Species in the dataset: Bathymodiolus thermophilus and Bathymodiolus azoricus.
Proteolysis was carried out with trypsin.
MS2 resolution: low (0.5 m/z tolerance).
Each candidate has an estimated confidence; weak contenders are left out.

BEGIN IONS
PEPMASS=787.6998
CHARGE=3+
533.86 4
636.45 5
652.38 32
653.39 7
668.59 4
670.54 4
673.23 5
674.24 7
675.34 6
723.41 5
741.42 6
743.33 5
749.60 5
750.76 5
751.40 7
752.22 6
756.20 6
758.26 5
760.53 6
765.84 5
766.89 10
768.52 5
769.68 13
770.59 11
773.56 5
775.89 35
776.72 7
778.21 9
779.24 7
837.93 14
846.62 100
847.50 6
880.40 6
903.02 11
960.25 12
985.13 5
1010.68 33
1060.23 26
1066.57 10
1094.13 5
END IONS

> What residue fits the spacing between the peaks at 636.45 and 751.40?
The spacing of 114.95 matches aspartate (D), whose residue mass is 115.03.

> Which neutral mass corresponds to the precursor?
With 1.00728 as the proton mass, (m/z − 1.00728) × 3 = 2360.078 Da.

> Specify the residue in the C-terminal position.
Arginine (R)

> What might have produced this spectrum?
EIVTNIPLHFMGEEDNEAM[Oxidation]R [0.98]

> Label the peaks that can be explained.
* 636.45 = y5
* 751.40 = y6
* 1066.57 = y9
* 846.62 = y14^2
* 903.02 = y15^2
* 960.25 = y16^2
* 1010.68 = y17^2
* 1060.23 = y18^2
* 670.54 = b6
* 985.13 = b17^2
* 1094.13 = b19^2
* 652.38 = b6-H2O

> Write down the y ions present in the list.
y5, y6, y9, y14, y15, y16, y17 and y18.

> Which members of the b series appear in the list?
b6, b17 and b19.

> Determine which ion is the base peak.
The annotation at m/z 846.62 is y14^2, which stands for the last 14 residues (PLHFMGEEDNEAMR), charge 2+.

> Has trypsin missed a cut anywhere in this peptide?
None.